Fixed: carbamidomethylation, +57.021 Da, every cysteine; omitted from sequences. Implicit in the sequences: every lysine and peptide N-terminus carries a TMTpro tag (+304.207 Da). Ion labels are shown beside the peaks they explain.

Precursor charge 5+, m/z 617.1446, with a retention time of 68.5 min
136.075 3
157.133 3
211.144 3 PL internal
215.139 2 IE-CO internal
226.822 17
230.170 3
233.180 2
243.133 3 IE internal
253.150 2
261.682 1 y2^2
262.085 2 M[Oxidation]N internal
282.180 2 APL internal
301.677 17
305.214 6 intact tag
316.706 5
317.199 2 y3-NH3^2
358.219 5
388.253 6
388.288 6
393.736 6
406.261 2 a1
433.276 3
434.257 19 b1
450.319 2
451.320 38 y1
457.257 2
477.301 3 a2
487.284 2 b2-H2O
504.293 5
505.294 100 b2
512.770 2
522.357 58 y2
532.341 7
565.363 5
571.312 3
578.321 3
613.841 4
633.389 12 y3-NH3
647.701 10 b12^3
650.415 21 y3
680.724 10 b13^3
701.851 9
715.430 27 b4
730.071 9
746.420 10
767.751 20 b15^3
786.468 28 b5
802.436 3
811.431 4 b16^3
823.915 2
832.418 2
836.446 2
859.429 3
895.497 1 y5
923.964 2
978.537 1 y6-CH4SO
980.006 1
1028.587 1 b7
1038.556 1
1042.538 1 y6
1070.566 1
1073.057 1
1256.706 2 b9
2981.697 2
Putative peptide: EAPLAIELDHDKVM[Oxidation]NMQAK, probability 0.98
Elemental formula: C116[13C]21H228N28[15N]6O40S2 | Measured neutral mass: 3080.687 Da

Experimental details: The protein sample was treated with trypsin for digestion. Recorded on Orbitrap Fusion Lumos.